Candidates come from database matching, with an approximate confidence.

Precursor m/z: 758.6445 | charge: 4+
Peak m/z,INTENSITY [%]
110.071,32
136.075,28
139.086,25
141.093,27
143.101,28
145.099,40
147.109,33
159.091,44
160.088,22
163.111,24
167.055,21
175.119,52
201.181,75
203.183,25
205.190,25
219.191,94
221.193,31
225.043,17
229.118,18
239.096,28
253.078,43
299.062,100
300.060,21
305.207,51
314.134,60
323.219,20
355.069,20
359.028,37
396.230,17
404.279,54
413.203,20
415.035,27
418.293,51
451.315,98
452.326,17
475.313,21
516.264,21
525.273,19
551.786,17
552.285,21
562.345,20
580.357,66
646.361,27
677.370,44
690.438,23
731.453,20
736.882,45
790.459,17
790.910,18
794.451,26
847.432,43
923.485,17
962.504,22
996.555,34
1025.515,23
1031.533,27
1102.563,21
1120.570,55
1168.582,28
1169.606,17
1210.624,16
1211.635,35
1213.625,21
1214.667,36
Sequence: [iTRAQ8plex]-VASDLGDSAIFAPTDVSSAEDVEK[iTRAQ8plex] (high)
Theoretical neutral mass: 3030.5495 Da
Mass error: -0.2 ppm
Source protein: 3-hydroxyacyl-CoA dehydrogenase type-2 (C7M84_024018, A0A423U2A1)
Precursor neutral mass: 3030.549 Da
Annotation: 451.315 y1; 580.357 y2; 794.451 y4; 923.485 y5; 1168.582 y8; 404.279 b1; 475.313 b2; 562.345 b3; 677.370 b4; 790.459 b5; 962.504 b7; 1120.570 b9; 1031.533 b8-H2O; 1102.563 b9-H2O; 314.134 int. PTD; 413.203 int. PTDV

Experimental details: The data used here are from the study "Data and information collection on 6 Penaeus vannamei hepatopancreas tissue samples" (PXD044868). In terms of species, the sample is from Penaeus vannamei. The sample: material: hepatopancreas; treatment: white spot syndrome virus infection; time: 12 h post infection. The digesting enzyme was trypsin. The mass spectrometer was Q Exactive HF.